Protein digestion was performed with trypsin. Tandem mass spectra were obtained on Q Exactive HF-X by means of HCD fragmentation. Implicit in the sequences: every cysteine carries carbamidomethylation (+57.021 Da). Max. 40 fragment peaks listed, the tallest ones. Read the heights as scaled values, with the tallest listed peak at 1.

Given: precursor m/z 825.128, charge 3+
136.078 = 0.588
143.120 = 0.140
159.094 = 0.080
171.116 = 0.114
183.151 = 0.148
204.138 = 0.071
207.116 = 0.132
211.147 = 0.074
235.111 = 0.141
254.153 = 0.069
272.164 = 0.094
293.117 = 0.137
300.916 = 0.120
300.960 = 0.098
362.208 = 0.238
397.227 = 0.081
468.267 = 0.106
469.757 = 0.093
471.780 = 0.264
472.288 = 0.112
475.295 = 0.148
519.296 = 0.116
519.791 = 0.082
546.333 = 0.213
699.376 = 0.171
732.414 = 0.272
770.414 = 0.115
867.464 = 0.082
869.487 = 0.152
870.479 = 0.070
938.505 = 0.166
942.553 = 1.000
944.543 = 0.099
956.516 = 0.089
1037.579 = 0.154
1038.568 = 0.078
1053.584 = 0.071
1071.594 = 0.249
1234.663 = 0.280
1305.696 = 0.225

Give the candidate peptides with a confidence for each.
* GLTAEQVAVSVIAYEPIWAIGTGK (0.99)

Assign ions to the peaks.
immonium Y: 136.08
a2: 143.12
immonium W: 159.09
b2: 171.12
int(PI-CO): 183.15
y2: 204.14
int(AY-CO): 207.12
int(PI): 211.15
int(AY): 235.11
b3-H2O: 254.15
b3: 272.16
int(YE): 293.12
y4: 362.21
int(PIW): 397.23
int(PIWA): 468.27
y9 2+: 471.78
y5: 475.30
y6: 546.33
b7: 699.38
y7: 732.41
b8: 770.41
b9: 869.49
b10-H2O: 938.51
y9: 942.55
b10: 956.52
b11-H2O: 1037.58
b11-NH3: 1038.57
y10-H2O: 1053.58
y10: 1071.59
y11: 1234.66
y12: 1305.70

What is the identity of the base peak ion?
What appears at m/z 942.553 is y9, namely the last 9 residues (PIWAIGTGK), charge 1+.

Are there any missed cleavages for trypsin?
There are none.

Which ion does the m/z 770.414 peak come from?
Ion b8 is the peak at m/z 770.414: the first 8 residues (GLTAEQVA), charge 1+.

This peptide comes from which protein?
Triosephosphate isomerase (tpiA, A0AAW9K5N2, Carnobacterium maltaromaticum), residues 153 to 176.